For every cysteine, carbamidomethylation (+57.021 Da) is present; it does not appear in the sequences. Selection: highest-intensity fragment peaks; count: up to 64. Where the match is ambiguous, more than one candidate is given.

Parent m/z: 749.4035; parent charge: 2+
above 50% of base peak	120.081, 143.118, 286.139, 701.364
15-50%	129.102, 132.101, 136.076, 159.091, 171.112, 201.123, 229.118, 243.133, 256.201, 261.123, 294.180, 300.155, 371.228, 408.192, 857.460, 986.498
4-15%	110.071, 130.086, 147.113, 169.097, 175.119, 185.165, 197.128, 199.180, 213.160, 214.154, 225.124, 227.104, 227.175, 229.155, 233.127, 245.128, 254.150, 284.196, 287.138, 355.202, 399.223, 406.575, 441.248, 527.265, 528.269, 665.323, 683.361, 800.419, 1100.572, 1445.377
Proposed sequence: VADLLEGVPYFFK
Assignment confidence: 0.99
Close rivals: nothing close
Formula: C74H108N14O19 | Theoretical neutral mass: 1496.7915 Da | Precursor error: +0.6 ppm | Share of listed intensity explained: 80% | Bond coverage: 9 of 12 | Source protein: Titin isoform X1 (ttn.1, A0AC58GHJ4) | Residues: 22851-22863 | Taxon: Danio rerio | Precursor neutral mass: 1496.792 Da | Order not fixed by the main ion series: V1-A2, G7-V8, P9-Y10
Peak identities: 147.113 (y_1), 294.180 (y_2), 441.248 (y_3), 701.364 (y_5), 857.460 (y_7), 986.498 (y_8), 171.112 (b_2), 286.139 (b_3), 399.223 (b_4), 129.102 (y_1-H2O), 130.086 (y_1-NH3), 143.118 (a_2), 371.228 (a_4), 197.128 (int VP), 199.180 (int LL-CO), 201.123 (int DL-CO), 225.124 (int LE-H2O), 227.175 (int LL), 229.118 (int DL), 233.127 (int PY-CO), 243.133 (int LE), 254.150 (int GVP), 261.123 (int PY), 300.155 (int ADL), 408.192 (int PYF), 120.081 (imm(F)), 136.076 (imm(Y))

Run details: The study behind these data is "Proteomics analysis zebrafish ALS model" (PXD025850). The origin of the sample is Danio rerio. Sample details: material: whole larvae; time: 6 days post fertilization. Cleaved with trypsin. Measurements were performed with Q Exactive as the instrument.